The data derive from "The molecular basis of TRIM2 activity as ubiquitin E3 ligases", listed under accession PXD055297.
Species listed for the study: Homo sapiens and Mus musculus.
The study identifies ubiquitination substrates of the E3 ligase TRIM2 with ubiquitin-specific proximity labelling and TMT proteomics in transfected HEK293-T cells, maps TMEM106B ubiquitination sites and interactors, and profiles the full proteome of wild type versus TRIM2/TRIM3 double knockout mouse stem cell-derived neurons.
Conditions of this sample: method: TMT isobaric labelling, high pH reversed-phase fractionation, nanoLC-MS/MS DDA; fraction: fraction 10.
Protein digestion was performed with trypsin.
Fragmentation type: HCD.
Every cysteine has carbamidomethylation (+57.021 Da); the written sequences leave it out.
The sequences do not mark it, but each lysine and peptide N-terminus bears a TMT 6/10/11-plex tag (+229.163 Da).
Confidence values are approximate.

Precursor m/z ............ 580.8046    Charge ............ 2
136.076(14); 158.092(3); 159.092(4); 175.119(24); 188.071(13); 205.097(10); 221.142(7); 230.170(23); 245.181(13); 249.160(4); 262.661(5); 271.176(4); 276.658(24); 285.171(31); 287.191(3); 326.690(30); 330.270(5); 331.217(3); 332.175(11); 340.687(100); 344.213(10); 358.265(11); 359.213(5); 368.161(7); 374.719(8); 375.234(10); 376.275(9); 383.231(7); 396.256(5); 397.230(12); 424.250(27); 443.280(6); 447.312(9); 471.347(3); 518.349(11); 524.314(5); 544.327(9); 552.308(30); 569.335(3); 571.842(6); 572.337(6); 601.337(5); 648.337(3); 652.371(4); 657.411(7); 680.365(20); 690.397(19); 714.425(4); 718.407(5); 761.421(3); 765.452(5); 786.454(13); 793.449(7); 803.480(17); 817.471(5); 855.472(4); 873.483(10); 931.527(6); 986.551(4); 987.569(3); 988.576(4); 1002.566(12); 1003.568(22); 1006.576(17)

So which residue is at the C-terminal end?
It is tryptophan (W).

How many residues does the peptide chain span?
7 residues in total.

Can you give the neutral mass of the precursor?
1159.595 Da, found by subtracting 1.00728 from the m/z and multiplying the difference by 2.

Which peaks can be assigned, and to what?
136.076 [imm. Y], 159.092 [imm. W], 205.097 [y1], 230.170 [intact tag], 287.191 [b1], 332.175 [b4-17(2+)], 340.687 [b4(2+)], 368.161 [y2], 396.256 [a2], 397.230 [b5(2+)], 424.250 [b2], 524.314 [a3], 552.308 [b3], 652.371 [a4], 680.365 [b4], 765.452 [a5], 793.449 [b5]

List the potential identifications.
GHQQLYW
Est. probability: 0.98

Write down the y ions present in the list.
y1 and y2.

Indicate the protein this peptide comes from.
Small ribosomal subunit protein uS14 (RPS29, P62273, Homo sapiens), residues 2 to 8.